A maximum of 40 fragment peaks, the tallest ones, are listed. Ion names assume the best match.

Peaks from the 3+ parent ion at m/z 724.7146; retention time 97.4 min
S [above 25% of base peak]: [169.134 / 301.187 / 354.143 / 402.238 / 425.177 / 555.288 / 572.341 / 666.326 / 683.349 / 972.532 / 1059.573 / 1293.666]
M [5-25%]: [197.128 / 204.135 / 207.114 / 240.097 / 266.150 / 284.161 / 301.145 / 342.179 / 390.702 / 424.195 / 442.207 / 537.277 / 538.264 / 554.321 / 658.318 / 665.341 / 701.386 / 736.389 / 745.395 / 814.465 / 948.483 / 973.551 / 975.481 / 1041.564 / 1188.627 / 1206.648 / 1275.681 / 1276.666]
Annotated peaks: 204.135 (y2 +GK) | 301.187 (y3 +P) | 402.238 (y4 +T) | 572.341 (y6 +GL) | 701.386 (y7 +E) | 814.465 (y8 +I) | 972.532 (y10 +GT) | 1059.573 (y11 +S) | 1206.648 (y12 +F) | 1293.666 (y13 +S) | 745.395 (y15++ +PV) | 442.207 (b4) | 555.288 (b5 +L) | 683.349 (b6 +Q) | 284.161 (y3-NH3) | 554.321 (y6-H2O) | 1041.564 (y11-H2O) | 1188.627 (y12-H2O) | 1275.681 (y13-H2O) | 1276.666 (y13-NH3) | 736.389 (y15-H2O++) | 240.097 (b2-NH3) | 354.143 (b3-NH3) | 424.195 (b4-H2O) | 425.177 (b4-NH3) | 537.277 (b5-H2O) | 538.264 (b5-NH3) | 665.341 (b6-H2O) | 666.326 (b6-NH3) | 948.483 (b9-H2O) | 169.134 (int. PV-CO) | 197.128 (int. PV)
Candidates, best first:
- QQNALQPVSFSGTIEGLTPGK (0.99)
Modifications: none
Theoretical neutral mass: 2171.1222 Da
Backbone bonds with an ion: 13 of 20
Protein: SOD_CuZN14 (RvY_10894-1, A0A1D1VGQ4)
Location: 49-69
Stretches of unproven order: Q1-A4, P7-V8, G12-T13, G16-L17, G20-K21

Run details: Species in the dataset: Ramazzottius varieornatus and Hypsibius exemplaris. For digestion, trypsin was used. Instrument and fragmentation method: Orbitrap Exploris 480, HCD.